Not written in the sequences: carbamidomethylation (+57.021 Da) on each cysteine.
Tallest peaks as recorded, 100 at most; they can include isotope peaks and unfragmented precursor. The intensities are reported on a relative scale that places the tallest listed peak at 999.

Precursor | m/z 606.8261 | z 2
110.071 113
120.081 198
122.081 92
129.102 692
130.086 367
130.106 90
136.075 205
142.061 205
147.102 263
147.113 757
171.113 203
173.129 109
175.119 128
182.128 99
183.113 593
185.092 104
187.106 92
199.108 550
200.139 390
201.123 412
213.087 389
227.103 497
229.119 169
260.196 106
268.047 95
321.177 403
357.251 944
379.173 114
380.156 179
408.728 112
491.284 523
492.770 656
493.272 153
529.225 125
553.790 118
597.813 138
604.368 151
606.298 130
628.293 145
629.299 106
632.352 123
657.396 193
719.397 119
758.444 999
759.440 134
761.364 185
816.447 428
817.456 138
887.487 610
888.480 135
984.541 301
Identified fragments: y1 +K 147.11; y2 +L 260.20; y3 +P 357.25; y6 +SNV 657.40; y7 +T 758.44; y8 +E 887.49; y9 +P 984.54; y9(2+) 492.77; b2 +ID 229.12; y1-H2O 129.10; y1-NH3 130.09; a2 201.12; int. DP-CO 185.09; int. PE-CO 199.11; int. DP 213.09; int. PE 227.10; int. PETSN 529.23; int. PETSNV 628.29; y1-H2O+i 130.11; y9(2+)+i 493.27; int. PETSNV+i 629.30
Peptide matches: {"IDPETSNVPLK": 0.99}
Modified residues: none
Precursor error: -1.7 ppm
Bond coverage: 7 of 10
Species: Solanum lycopersicum
Order taken from the database: I1-D2, S6-V8

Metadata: Sample species: Solanum lycopersicum. Sample conditions: strain: Micro-Tom; material: stamens from 10 mm floral buds. Digestion was done with trypsin. Recorded on Q Exactive.